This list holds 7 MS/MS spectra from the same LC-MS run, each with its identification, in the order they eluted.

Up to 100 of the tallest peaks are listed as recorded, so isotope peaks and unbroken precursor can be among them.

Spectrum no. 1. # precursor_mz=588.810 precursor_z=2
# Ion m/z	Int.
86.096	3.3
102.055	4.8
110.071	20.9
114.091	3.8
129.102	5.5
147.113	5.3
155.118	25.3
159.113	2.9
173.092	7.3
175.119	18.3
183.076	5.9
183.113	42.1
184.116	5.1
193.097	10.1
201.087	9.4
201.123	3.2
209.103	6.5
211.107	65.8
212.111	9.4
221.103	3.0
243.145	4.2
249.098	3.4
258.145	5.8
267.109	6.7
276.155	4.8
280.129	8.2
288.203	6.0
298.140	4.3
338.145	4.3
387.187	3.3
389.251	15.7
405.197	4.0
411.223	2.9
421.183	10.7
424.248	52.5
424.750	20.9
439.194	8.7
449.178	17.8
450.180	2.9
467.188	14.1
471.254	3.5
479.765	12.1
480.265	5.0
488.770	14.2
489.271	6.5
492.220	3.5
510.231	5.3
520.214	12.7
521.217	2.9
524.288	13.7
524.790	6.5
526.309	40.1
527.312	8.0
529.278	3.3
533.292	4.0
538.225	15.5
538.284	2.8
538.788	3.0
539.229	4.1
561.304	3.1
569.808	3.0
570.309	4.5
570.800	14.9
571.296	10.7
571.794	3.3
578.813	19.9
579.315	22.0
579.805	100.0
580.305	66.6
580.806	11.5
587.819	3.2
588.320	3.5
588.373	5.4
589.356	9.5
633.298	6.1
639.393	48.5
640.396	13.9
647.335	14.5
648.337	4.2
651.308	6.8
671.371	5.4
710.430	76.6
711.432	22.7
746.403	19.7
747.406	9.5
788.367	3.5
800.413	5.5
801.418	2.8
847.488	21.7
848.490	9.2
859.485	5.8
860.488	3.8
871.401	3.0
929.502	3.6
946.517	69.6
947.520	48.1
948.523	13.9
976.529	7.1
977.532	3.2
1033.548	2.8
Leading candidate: EAEHALHTLR (99%)
Molecular formula: C50H81N17O16 | Intensity explained: 58% | Bonds covered: 9 of 9 | Order taken from the database: none
What each peak is: 175.119 = y1, 288.203 = y2, 389.251 = y3, 526.309 = y4, 639.393 = y5, 710.430 = y6, 847.488 = y7, 424.248 = y7++, 976.529 = y8, 488.770 = y8++, 524.288 = y9++, 201.087 = b2, 467.188 = b4, 538.225 = b5, 651.308 = b6, 788.367 = b7, 479.765 = y8-H2O++, 183.076 = b2-H2O, 449.178 = b4-H2O, 520.214 = b5-H2O, 633.298 = b6-H2O, 871.401 = b8-H2O, 102.055 = a1, 173.092 = a2, 439.194 = a4, 510.231 = a5, 579.805 = prec-H2O++, 209.103 = internal HA, 249.098 = internal EH-H2O, 267.109 = internal EH, 338.145 = internal AEH, 86.096 = L/I immonium, 110.071 = H immonium, 424.750 = y7++ isotope, 450.180 = b4-H2O isotope, 480.265 = y8-H2O++ isotope, 489.271 = y8++ isotope, 521.217 = b5-H2O isotope, 524.790 = y9++ isotope, 527.312 = y4 isotope, 539.229 = b5 isotope, 580.305 = prec-H2O++ isotope, 580.806 = prec-H2O++ 2nd isotope, 640.396 = y5 isotope, 711.432 = y6 isotope, 848.490 = y7 isotope, 977.532 = y8 isotope

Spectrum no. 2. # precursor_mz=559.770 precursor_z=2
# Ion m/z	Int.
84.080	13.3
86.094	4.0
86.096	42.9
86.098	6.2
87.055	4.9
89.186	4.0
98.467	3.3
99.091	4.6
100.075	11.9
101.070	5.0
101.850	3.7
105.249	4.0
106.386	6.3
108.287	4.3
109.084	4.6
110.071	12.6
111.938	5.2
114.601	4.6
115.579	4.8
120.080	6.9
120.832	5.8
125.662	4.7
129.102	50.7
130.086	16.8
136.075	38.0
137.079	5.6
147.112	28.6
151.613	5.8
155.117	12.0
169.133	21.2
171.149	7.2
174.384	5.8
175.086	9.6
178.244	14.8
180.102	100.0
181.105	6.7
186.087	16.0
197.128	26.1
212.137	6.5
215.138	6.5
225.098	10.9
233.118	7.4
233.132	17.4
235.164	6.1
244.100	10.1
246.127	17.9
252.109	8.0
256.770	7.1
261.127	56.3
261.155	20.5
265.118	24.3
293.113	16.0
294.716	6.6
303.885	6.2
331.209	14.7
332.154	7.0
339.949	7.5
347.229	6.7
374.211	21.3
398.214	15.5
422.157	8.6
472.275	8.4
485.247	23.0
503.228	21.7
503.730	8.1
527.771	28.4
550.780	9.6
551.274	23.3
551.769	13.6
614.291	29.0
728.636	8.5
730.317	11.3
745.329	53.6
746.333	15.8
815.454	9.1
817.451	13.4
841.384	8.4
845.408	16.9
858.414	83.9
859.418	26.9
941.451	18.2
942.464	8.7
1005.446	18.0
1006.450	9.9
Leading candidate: IM(ox)LMESHNK (99%)
Molecular formula: C46H79N13O15S2 | Intensity explained: 51% | Bonds covered: 8 of 8 | Order taken from the database: none
What each peak is: 147.112 = y1, 261.155 = y2, 398.214 = y3, 485.247 = y4, 614.291 = y5, 745.329 = y6, 858.414 = y7, 1005.446 = y8, 503.228 = y8++, 261.127 = b2, 374.211 = b3, 129.102 = y1-H2O, 130.086 = y1-NH3, 841.384 = y7-NH3, 941.451 = y8-CH4SO, 197.128 = b2-CH4SO, 233.132 = a2, 527.771 = prec-CH4SO++, 84.080 = K-NH3 immonium, 86.096 = L/I immonium, 87.055 = N immonium, 110.071 = H immonium, 503.730 = y8++ isotope, 746.333 = y6 isotope, 859.418 = y7 isotope, 1006.450 = y8 isotope

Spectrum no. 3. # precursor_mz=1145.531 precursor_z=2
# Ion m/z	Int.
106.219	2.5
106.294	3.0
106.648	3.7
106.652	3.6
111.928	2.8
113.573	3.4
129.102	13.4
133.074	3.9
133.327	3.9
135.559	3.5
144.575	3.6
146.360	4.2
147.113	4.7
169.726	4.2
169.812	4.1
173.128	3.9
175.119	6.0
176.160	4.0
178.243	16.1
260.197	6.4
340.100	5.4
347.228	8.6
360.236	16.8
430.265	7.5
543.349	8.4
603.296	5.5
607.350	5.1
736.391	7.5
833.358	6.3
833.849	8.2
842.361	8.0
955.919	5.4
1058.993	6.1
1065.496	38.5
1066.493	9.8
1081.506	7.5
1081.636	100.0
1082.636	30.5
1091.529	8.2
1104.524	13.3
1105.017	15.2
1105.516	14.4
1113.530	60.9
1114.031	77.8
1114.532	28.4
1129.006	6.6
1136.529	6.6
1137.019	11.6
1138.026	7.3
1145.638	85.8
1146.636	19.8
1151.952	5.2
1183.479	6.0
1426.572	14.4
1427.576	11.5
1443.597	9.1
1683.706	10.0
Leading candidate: TNSESDREYTNEKELM(ox)SLK (90%)
Molecular formula: C93H152N26O39S | Intensity explained: 39% | Bonds covered: 7 of 18 | Order taken from the database: T1-T10, N11-E12, L15-M16
What each peak is: 147.113 = y1, 260.197 = y2, 347.228 = y3, 607.350 = y5, 736.391 = y6, 1183.479 = b10, 1426.572 = b12, 1683.706 = b14, 842.361 = b14++, 129.102 = y1-H2O, 430.265 = y4-CH4SO, 543.349 = y5-CH4SO, 833.358 = b14-H2O++, 833.849 = b14-NH3++, 1113.530 = prec-CH4SO++, 1136.529 = prec-H2O++, 1137.019 = prec-NH3++, 1114.031 = prec-CH4SO++ isotope, 1114.532 = prec-CH4SO++ 2nd isotope, 1427.576 = b12 isotope

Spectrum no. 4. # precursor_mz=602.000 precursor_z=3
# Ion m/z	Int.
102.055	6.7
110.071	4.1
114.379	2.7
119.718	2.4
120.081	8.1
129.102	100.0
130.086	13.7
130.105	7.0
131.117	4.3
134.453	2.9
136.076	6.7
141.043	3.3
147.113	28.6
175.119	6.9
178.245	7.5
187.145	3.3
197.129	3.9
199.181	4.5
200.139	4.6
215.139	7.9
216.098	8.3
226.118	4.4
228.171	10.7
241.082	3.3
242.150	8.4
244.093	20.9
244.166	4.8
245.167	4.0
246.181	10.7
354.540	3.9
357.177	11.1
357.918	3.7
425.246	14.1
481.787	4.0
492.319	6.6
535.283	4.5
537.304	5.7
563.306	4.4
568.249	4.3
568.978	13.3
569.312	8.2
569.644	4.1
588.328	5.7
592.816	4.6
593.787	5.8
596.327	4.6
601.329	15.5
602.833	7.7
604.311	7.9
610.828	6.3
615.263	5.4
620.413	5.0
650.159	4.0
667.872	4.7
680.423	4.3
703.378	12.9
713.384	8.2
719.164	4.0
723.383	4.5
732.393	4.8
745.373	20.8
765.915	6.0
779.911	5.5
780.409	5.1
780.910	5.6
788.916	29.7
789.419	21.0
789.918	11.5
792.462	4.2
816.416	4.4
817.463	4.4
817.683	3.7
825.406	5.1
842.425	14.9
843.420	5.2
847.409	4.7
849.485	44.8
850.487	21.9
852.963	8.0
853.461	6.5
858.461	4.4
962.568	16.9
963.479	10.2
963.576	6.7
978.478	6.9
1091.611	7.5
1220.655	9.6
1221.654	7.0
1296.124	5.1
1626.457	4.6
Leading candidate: VKNEIEEIGGDKFVVK (99%)
Molecular formula: C81H134N20O26 | Intensity explained: 67% | Bonds covered: 12 of 15 | Order taken from the database: N3-I5, F13-V14
What each peak is: 147.113 = y1, 246.181 = y2, 492.319 = y4, 620.413 = y5, 792.462 = y7, 849.485 = y8, 425.246 = y8++, 962.568 = y9, 481.787 = y9++, 1091.611 = y10, 1220.655 = y11, 610.828 = y11++, 788.916 = y14++, 852.963 = y15++, 568.978 = y15+++, 228.171 = b2, 713.384 = b6, 842.425 = b7, 535.283 = b10++, 779.911 = b14++, 129.102 = y1-H2O, 130.086 = y1-NH3, 537.304 = y10-H2O++, 723.383 = y13-NH3++, 825.406 = b7-NH3, 596.327 = prec-NH3+++, 216.098 = internal NE-CO, 244.093 = internal NE, 357.177 = internal NEI, 102.055 = E immonium, 120.081 = F immonium, 130.105 = y1-H2O isotope, 569.312 = y15+++ isotope, 569.644 = y15+++ 2nd isotope, 780.409 = b14++ isotope, 780.910 = b14++ 2nd isotope, 789.419 = y14++ isotope, 789.918 = y14++ 2nd isotope, 850.487 = y8 isotope, 853.461 = y15++ isotope, 963.576 = y9 isotope, 1221.654 = y11 isotope

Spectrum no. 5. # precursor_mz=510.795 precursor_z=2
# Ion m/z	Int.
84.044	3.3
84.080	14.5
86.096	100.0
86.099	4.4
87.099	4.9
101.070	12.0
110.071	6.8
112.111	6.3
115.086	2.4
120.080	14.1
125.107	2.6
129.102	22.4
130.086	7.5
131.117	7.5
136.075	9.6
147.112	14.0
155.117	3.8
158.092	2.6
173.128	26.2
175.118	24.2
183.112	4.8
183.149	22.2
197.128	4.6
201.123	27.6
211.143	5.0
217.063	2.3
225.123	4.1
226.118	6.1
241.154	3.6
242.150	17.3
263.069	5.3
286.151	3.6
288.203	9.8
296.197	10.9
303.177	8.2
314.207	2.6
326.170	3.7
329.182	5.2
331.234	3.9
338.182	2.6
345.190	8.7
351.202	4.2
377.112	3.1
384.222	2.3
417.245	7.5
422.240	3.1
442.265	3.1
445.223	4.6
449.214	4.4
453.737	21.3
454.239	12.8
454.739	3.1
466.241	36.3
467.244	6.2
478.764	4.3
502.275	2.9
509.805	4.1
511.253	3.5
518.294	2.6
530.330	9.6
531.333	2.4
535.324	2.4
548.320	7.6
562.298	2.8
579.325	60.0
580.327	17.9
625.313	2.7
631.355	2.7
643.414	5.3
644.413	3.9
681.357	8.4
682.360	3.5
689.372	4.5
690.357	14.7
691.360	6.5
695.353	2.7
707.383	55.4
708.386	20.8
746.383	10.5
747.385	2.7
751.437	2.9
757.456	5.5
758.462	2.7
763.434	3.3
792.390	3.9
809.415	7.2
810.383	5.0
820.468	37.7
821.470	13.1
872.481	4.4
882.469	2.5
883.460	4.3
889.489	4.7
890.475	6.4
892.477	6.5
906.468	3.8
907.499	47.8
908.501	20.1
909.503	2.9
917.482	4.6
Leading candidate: LSLQLYQR (99%)
Molecular formula: C46H77N13O13 | Intensity explained: 62% | Bonds covered: 7 of 7 | Order taken from the database: none
What each peak is: 175.118 = y1, 303.177 = y2, 466.241 = y3, 579.325 = y4, 707.383 = y5, 820.468 = y6, 907.499 = y7, 201.123 = b2, 314.207 = b3, 442.265 = b4, 158.092 = y1-NH3, 286.151 = y2-NH3, 449.214 = y3-NH3, 562.298 = y4-NH3, 690.357 = y5-NH3, 889.489 = y7-H2O, 890.475 = y7-NH3, 183.112 = b2-H2O, 296.197 = b3-H2O, 173.128 = a2, 242.150 = internal LQ, 329.182 = internal SLQ, 518.294 = internal LQLY, 84.044 = Q-NH3 immonium, 86.096 = L/I immonium, 101.070 = Q immonium, 136.075 = Y immonium, 87.099 = L/I immonium isotope, 467.244 = y3 isotope, 580.327 = y4 isotope, 691.360 = y5-NH3 isotope, 708.386 = y5 isotope, 821.470 = y6 isotope, 908.501 = y7 isotope, 909.503 = y7 2nd isotope

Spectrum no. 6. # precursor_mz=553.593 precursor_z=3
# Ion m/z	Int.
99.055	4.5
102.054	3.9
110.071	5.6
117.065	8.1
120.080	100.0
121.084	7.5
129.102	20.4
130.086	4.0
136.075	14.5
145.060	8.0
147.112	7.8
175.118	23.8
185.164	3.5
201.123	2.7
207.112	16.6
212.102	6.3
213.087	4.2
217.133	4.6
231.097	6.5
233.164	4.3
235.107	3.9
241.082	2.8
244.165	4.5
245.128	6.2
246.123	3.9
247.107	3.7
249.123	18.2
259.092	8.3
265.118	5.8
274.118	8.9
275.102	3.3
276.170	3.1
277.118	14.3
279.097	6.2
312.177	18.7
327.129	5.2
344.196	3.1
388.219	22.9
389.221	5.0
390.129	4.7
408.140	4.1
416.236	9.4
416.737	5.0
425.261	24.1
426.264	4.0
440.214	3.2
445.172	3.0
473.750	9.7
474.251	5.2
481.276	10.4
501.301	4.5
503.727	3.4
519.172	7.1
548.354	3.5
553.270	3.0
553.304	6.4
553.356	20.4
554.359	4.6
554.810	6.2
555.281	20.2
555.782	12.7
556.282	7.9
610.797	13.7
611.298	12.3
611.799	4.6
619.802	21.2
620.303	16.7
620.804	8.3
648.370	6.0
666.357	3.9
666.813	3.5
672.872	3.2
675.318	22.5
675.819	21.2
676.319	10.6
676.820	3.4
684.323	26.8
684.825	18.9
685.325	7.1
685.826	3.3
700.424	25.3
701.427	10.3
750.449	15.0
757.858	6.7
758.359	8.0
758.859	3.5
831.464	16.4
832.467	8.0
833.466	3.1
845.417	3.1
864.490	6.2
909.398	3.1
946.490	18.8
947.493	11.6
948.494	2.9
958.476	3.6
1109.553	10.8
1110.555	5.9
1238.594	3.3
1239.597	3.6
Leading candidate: GSFEEYDMFKLHR (99%)
Molecular formula: C75H107N19O22S | Intensity explained: 74% | Bonds covered: 10 of 12 | Order taken from the database: G1-S2, F9-K10
What each peak is: 175.118 = y1, 312.177 = y2, 425.261 = y3, 700.424 = y5, 831.464 = y6, 416.236 = y6++, 946.490 = y7, 473.750 = y7++, 1109.553 = y8, 555.281 = y8++, 1238.594 = y9, 619.802 = y9++, 684.323 = y10++, 757.858 = y11++, 145.060 = b2, 610.797 = y9-H2O++, 675.318 = y10-H2O++, 274.118 = b3-H2O, 117.065 = a2, 207.112 = internal SF-CO, 231.097 = internal EE-CO, 235.107 = internal SF, 241.082 = internal EE-H2O, 249.123 = internal FE-CO, 259.092 = internal EE, 276.170 = internal FK, 277.118 = internal FE, 279.097 = internal YD, 390.129 = internal EYD-H2O, 408.140 = internal EYD, 102.054 = E immonium, 110.071 = H immonium, 120.080 = F immonium, 136.075 = Y immonium, 121.084 = F immonium isotope, 416.737 = y6++ isotope, 426.264 = y3 isotope, 474.251 = y7++ isotope, 555.782 = y8++ isotope, 556.282 = y8++ 2nd isotope, 611.298 = y9-H2O++ isotope, 611.799 = y9-H2O++ 2nd isotope, 620.303 = y9++ isotope, 620.804 = y9++ 2nd isotope, 675.819 = y10-H2O++ isotope, 676.319 = y10-H2O++ 2nd isotope, 676.820 = y10-H2O++ 3rd isotope, 684.825 = y10++ isotope, 685.325 = y10++ 2nd isotope, 685.826 = y10++ 3rd isotope, 701.427 = y5 isotope, 758.359 = y11++ isotope, 758.859 = y11++ 2nd isotope, 832.467 = y6 isotope, 833.466 = y6 2nd isotope, 947.493 = y7 isotope, 948.494 = y7 2nd isotope, 1110.555 = y8 isotope, 1239.597 = y9 isotope

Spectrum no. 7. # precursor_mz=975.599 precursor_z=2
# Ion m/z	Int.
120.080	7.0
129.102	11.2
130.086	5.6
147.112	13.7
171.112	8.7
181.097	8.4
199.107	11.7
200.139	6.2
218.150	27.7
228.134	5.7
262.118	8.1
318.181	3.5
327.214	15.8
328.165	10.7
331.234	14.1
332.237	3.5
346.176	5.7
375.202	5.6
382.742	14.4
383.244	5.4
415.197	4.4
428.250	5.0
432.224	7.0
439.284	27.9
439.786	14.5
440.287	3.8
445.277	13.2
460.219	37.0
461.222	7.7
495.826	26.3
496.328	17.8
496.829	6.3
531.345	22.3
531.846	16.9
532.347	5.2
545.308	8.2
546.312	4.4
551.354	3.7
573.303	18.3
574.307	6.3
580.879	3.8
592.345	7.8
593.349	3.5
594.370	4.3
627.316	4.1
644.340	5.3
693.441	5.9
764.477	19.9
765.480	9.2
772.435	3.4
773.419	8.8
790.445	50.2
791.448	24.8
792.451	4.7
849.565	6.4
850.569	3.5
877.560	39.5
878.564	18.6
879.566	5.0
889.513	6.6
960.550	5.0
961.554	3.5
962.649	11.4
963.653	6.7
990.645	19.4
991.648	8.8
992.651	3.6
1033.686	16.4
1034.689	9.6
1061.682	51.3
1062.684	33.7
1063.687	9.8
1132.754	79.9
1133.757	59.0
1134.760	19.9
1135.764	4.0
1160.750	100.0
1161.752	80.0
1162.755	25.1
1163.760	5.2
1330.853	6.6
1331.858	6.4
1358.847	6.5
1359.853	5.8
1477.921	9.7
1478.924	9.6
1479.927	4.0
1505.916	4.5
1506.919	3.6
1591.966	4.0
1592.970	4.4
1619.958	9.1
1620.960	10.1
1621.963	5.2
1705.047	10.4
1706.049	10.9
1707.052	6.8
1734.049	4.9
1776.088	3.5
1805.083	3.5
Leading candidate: GIRPAVVALIAVPTFNLAK (99%)
Molecular formula: C92H156N24O22 | Intensity explained: 93% | Bonds covered: 14 of 18 | Order taken from the database: G1-I2, P4-V6, P13-T14
What each peak is: 147.112 = y1, 218.150 = y2, 331.234 = y3, 445.277 = y4, 592.345 = y5, 790.445 = y7, 889.513 = y8, 960.550 = y9, 171.112 = b2, 327.214 = b3, 594.370 = b6, 693.441 = b7, 764.477 = b8, 877.560 = b9, 439.284 = b9++, 990.645 = b10, 495.826 = b10++, 1061.682 = b11, 531.345 = b11++, 1160.750 = b12, 580.879 = b12++, 1358.847 = b14, 1505.916 = b15, 1619.958 = b16, 129.102 = y1-H2O, 130.086 = y1-NH3, 200.139 = y2-H2O, 428.250 = y4-NH3, 772.435 = y7-H2O, 773.419 = y7-NH3, 849.565 = a9, 962.649 = a10, 1033.686 = a11, 1132.754 = a12, 1330.853 = a14, 1477.921 = a15, 1591.966 = a16, 181.097 = internal PT-H2O, 199.107 = internal PT, 228.134 = internal NL, 262.118 = internal FN, 328.165 = internal PTF-H2O, 346.176 = internal PTF, 375.202 = internal FNL, 460.219 = internal PTFN, 551.354 = internal PAVVAL, 573.303 = internal PTFNL, 644.340 = internal PTFNLA, 120.080 = F immonium, 332.237 = y3 isotope, 439.786 = b9++ isotope, 440.287 = b9++ 2nd isotope, 461.222 = internal PTFN isotope, 496.328 = b10++ isotope, 496.829 = b10++ 2nd isotope, 531.846 = b11++ isotope, 532.347 = b11++ 2nd isotope, 574.307 = internal PTFNL isotope, 593.349 = y5 isotope, 765.480 = b8 isotope, 791.448 = y7 isotope, 792.451 = y7 2nd isotope, 850.569 = a9 isotope, 878.564 = b9 isotope, 879.566 = b9 2nd isotope, 961.554 = y9 isotope, 963.653 = a10 isotope, 991.648 = b10 isotope, 992.651 = b10 2nd isotope, 1034.689 = a11 isotope, 1062.684 = b11 isotope, 1063.687 = b11 2nd isotope, 1133.757 = a12 isotope, 1134.760 = a12 2nd isotope, 1135.764 = a12 3rd isotope, 1161.752 = b12 isotope, 1162.755 = b12 2nd isotope, 1163.760 = b12 3rd isotope, 1331.858 = a14 isotope, 1359.853 = b14 isotope, 1478.924 = a15 isotope, 1479.927 = a15 2nd isotope, 1506.919 = b15 isotope, 1592.970 = a16 isotope, 1620.960 = b16 isotope, 1621.963 = b16 2nd isotope

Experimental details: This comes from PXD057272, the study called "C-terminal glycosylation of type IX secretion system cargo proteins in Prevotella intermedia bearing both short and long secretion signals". The sample under study is from Prevotella intermedia ATCC 25611 = DSM 20706. The sample: strain: ATCC 25611; medium: brain-heart infusion and tryptic soy broth with hemin, vitamin K and cysteine; time: 24 h growth. The digest was prepared with trypsin. Instrument = Orbitrap Fusion Lumos.